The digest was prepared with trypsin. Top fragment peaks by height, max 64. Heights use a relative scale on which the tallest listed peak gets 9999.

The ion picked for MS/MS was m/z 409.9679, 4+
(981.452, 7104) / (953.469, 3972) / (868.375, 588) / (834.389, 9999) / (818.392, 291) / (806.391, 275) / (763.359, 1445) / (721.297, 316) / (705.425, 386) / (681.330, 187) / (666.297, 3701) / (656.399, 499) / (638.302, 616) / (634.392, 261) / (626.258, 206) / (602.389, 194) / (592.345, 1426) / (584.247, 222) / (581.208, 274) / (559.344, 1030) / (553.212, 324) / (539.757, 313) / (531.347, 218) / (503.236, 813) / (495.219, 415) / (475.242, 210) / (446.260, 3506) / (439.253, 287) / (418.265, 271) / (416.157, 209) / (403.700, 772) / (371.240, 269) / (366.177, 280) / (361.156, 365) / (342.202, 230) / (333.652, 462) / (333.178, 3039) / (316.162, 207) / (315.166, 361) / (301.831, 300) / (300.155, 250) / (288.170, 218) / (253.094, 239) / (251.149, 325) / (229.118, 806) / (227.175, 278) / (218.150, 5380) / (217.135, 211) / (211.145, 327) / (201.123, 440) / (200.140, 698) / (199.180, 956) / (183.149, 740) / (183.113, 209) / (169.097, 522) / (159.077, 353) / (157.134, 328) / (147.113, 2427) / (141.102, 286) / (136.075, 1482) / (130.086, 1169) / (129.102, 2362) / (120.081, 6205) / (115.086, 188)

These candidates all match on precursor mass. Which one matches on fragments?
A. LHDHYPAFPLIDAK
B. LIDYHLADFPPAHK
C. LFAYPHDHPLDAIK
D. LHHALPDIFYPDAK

The answer is A, LHDHYPAFPLIDAK.

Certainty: confident
Explained peaks: y1 at 147.113, y2 at 218.150, y3 at 333.178, y4 at 446.260, y5 at 559.344, y6 at 656.399, b2 at 251.149, b3 at 366.177, b4 at 503.236, b5 at 666.297, b5^2 at 333.652, b6 at 763.359, b7 at 834.389, b8 at 981.452, b9^2 at 539.757, y1-18 at 129.102, y1-17 at 130.086, y2-18 at 200.140, y2-17 at 201.123, y3-18 at 315.166, a4 at 475.242, a5 at 638.302, a7 at 806.391, internal PA-28 at 141.102, internal PA at 169.097, internal PL-28 at 183.149, internal LI-28 at 199.180, internal PL at 211.145, internal LI at 227.175, internal ID at 229.118, internal HD at 253.094, internal IDA at 300.155, internal LID at 342.202, internal DHY at 416.157, internal PLID at 439.253, internal HDHY at 553.212, imm F at 120.081, imm Y at 136.075